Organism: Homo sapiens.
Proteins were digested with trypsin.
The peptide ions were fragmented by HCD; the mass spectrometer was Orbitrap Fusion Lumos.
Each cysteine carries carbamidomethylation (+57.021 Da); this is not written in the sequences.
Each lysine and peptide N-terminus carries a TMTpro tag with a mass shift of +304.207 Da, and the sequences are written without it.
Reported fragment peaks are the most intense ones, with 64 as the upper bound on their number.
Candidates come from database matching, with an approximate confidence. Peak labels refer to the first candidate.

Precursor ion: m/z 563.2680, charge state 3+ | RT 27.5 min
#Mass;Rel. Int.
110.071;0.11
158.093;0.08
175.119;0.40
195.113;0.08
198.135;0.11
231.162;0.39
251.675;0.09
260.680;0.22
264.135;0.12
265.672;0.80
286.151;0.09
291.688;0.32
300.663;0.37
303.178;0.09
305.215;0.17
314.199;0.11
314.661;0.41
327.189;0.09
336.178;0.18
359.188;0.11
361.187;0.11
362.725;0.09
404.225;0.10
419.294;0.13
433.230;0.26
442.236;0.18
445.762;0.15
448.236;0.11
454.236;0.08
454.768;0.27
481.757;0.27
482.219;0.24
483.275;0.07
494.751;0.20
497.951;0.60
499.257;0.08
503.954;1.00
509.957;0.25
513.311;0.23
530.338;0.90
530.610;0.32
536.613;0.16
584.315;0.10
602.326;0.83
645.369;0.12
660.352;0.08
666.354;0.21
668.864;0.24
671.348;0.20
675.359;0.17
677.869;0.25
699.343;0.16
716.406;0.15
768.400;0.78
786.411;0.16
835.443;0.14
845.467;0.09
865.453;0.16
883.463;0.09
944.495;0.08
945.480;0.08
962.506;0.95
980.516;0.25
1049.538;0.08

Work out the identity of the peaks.
* 175.12 = y1 +R
* 303.18 = y2 +Q
* 404.23 = y3 +T
* 602.33 = y5 +PT
* 482.22 = y8 2+ +PPS[+79.9663]
* 231.16 = b1 2+ +R
* 314.66 = b2 2+ +S[+79.9663]
* 158.09 = y1-NH3
* 286.15 = y2-NH3
* 584.32 = y5-H2O
* 671.35 = y6-H3PO4
* 336.18 = y6-H3PO4 2+
* 768.40 = y7-H3PO4
* 865.45 = y8-H3PO4
* 433.23 = y8-H3PO4 2+
* 962.51 = y9-H3PO4
* 481.76 = y9-H3PO4 2+
* 530.34 = b2-H3PO4
* 265.67 = b2-H3PO4 2+
* 314.20 = b3-H3PO4 2+
* 362.73 = b4-H3PO4 2+
* 494.75 = b6-H3PO4 2+
* 530.61 = parent-H3PO4 3+
* 195.11 = int. PP
* 305.22 = cleaved tag

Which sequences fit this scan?
#1 RS[+79.9663]PPPS[+79.9663]PTTQR: confident, 99%

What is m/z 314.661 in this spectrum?
m/z 314.661 is identified as b2 2+, representing the first 2 residues (RS), charge 2+.

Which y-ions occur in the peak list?
y1, y2, y3, y5 and y8.

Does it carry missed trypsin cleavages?
1, C-terminal to R1.